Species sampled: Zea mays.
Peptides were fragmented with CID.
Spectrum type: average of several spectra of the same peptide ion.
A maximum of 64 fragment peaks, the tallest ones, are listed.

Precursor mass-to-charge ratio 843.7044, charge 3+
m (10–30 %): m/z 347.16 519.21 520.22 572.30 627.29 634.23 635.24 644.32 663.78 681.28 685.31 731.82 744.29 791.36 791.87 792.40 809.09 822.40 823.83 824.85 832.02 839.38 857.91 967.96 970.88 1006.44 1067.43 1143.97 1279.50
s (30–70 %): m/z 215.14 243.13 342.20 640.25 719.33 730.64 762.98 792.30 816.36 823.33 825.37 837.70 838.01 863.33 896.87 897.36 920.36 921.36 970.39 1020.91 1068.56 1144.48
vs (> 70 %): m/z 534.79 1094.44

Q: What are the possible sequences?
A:
- ELVFTM[+15.9949]FGTHAPDFGAASDGDGDR (prob. 0.99)

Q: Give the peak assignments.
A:
a2+: 215.14
b2+: 243.13
b3+: 342.20
y3+: 347.16
y5+: 519.21
b5-H2O+: 572.30
y6+: 634.23
y6+ iso1: 635.24
y13++: 640.25
b6-H2O+: 719.33
b13++: 731.82
y15++: 744.29
y22+++: 762.98
y8+: 792.30
y17++: 823.33
y17++ iso1: 823.83
prec-H2O+++: 837.70
prec-NH3+++: 838.01
y9+: 863.33
y18++: 896.87
y18++ iso1: 897.36
y10+: 920.36
y10+ iso1: 921.36
y19++: 970.39
y19++ iso1: 970.88
y20++: 1020.91
y11+: 1067.43
y21++: 1094.44
y22++: 1143.97
y13+: 1279.50